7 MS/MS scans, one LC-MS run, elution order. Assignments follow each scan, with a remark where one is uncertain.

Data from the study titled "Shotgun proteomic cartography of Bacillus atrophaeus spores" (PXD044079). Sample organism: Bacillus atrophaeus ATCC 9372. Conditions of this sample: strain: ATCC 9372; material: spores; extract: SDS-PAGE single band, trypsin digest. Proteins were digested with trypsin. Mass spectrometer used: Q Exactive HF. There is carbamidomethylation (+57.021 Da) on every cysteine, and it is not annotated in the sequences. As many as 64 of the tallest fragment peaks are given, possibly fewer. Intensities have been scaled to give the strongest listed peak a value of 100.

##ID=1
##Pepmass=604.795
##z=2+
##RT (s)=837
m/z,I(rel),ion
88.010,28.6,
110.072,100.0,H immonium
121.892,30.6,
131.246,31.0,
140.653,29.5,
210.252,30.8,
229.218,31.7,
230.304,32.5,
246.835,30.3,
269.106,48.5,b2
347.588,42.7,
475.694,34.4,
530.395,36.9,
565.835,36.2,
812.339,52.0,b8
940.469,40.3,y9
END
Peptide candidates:
1) HMEGNTAAHLK | 0.60

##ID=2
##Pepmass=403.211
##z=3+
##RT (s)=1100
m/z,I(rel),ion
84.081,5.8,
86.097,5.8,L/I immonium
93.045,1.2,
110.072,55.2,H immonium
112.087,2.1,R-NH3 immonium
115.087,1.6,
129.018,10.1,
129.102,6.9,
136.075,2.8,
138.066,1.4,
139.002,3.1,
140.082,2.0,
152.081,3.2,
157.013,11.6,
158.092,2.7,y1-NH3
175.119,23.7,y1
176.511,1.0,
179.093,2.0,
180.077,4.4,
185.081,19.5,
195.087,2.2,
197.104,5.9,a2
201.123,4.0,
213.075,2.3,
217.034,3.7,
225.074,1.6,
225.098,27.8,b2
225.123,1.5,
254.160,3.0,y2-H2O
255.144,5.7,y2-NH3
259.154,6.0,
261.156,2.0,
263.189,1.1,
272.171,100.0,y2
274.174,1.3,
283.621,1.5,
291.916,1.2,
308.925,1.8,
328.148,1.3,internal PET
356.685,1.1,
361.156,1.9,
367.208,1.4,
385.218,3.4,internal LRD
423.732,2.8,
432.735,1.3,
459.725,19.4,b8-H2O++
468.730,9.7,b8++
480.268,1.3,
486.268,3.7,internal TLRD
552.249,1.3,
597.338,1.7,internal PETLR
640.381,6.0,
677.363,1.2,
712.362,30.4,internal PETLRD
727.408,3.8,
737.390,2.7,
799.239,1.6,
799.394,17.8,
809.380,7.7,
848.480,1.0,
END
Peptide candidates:
1) HSPETLRDPR | 0.90
Modified residues: none
Theoretical neutral mass: 1206.6105 Da
Bonds covered: 3 of 9

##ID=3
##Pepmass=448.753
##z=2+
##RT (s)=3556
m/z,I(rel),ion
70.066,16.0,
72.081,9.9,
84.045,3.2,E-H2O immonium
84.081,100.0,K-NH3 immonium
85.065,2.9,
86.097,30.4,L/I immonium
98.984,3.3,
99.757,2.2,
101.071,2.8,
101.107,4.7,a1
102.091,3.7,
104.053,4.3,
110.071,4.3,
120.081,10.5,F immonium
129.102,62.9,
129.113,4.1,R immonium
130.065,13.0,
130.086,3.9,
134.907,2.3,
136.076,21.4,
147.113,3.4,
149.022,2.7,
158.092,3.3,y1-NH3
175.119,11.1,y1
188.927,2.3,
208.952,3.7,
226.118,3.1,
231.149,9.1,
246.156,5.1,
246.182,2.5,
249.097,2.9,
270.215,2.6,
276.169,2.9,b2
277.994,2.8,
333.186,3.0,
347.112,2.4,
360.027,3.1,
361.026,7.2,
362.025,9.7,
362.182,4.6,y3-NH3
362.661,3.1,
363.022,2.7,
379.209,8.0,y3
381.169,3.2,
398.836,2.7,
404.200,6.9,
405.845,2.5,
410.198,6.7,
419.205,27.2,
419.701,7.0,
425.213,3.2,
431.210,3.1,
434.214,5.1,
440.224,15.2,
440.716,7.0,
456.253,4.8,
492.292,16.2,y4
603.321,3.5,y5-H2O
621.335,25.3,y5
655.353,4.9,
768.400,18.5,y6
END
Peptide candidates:
1) KFEIGFR | 0.99
Modified residues: none
Theoretical neutral mass: 895.4916 Da
Bonds covered: 5 of 6

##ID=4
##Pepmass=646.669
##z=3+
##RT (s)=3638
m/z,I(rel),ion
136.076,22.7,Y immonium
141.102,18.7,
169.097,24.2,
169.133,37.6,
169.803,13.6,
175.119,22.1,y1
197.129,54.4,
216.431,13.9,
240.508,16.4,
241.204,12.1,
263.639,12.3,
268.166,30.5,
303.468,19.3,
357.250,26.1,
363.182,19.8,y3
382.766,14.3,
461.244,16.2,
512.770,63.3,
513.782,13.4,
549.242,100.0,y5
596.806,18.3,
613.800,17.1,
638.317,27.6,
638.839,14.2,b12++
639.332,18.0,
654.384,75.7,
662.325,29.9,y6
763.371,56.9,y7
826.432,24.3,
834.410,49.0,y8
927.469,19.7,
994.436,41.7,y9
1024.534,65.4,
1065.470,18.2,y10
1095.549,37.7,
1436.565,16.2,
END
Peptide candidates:
1) KKGVPVTYACATLGEMGR | 0.90
Modified residues: only the fixed ones
Theoretical neutral mass: 1936.9863 Da
Bonds covered: 8 of 17
Apparently also in the isolation window: VPAPTGDPEAPLK, 2+, precursor 646.35. Ions: b2 197.129, b3 268.166, y3 357.250, y6 654.384, y8 826.432, y9 927.469

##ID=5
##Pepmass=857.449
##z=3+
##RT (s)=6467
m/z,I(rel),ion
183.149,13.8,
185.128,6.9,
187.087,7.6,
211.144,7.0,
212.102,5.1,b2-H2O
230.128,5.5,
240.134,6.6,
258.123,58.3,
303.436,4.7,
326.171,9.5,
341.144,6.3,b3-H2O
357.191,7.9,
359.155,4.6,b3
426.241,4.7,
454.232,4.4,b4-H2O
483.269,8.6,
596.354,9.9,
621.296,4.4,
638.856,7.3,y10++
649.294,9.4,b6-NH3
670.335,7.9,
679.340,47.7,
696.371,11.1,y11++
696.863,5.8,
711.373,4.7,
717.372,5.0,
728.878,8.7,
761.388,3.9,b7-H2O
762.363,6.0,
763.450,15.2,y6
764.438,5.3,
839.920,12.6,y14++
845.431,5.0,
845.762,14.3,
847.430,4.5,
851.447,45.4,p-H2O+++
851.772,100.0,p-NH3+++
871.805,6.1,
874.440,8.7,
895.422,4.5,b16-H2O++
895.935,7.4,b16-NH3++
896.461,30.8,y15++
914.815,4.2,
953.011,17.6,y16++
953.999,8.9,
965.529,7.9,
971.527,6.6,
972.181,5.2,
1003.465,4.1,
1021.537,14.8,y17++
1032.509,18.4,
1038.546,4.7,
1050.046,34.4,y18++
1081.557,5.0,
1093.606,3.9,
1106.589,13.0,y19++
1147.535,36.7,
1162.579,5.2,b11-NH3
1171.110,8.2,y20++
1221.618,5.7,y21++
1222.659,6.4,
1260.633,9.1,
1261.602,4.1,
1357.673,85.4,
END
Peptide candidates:
1) QTEIGHILSAEDRIEDQFTVLR | 0.99
Modified residues: none
Theoretical neutral mass: 2569.3136 Da
Bonds covered: 11 of 21

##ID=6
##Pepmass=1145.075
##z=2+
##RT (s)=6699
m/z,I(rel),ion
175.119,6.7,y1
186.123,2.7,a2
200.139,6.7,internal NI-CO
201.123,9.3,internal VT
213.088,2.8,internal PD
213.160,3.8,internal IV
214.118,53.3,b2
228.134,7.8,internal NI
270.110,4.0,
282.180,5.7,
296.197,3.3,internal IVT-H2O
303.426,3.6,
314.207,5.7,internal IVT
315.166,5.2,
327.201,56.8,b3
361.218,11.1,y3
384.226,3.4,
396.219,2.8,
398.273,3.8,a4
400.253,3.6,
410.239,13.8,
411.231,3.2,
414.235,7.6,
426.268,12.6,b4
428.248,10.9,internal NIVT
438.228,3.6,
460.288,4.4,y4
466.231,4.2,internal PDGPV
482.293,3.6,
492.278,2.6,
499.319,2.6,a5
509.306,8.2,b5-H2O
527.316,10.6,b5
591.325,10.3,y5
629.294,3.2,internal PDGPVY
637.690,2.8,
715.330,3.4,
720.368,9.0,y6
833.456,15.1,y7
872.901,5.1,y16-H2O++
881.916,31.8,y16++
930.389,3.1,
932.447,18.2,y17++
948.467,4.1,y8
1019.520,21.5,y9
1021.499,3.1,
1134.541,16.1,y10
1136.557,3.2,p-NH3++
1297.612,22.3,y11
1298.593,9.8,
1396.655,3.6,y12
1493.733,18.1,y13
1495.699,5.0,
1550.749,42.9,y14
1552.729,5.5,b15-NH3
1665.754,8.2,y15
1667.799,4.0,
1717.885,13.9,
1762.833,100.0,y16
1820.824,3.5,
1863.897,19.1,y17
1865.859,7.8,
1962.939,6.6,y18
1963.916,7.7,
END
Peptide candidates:
1) VNIVTPDGPVYDADIEMVSVR | 0.99
Modified residues: none
Theoretical neutral mass: 2288.1358 Da
Bonds covered: 18 of 20

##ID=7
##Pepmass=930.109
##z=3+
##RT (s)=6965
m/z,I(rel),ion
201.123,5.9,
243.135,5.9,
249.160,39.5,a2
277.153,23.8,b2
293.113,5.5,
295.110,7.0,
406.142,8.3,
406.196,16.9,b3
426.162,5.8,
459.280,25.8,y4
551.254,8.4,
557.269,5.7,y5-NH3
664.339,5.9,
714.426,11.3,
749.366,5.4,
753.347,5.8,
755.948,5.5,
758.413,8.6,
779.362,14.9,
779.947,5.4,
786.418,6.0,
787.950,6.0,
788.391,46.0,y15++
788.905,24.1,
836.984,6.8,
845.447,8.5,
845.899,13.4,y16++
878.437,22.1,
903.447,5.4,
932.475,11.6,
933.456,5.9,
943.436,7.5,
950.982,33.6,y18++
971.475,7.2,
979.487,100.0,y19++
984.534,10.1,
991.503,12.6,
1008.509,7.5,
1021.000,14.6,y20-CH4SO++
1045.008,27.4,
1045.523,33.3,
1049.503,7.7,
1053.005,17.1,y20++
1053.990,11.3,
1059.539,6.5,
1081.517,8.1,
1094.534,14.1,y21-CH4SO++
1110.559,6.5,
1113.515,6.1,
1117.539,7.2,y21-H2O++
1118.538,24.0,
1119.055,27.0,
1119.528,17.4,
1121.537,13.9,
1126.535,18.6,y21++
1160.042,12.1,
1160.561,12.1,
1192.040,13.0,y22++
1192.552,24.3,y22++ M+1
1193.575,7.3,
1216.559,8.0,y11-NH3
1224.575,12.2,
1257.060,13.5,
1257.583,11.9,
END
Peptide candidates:
1) LYEMFM[Oxidation]GPLDASIAWSESGLDGARR | 0.45
2) LYEM[Oxidation]FMGPLDASIAWSESGLDGARR | 0.40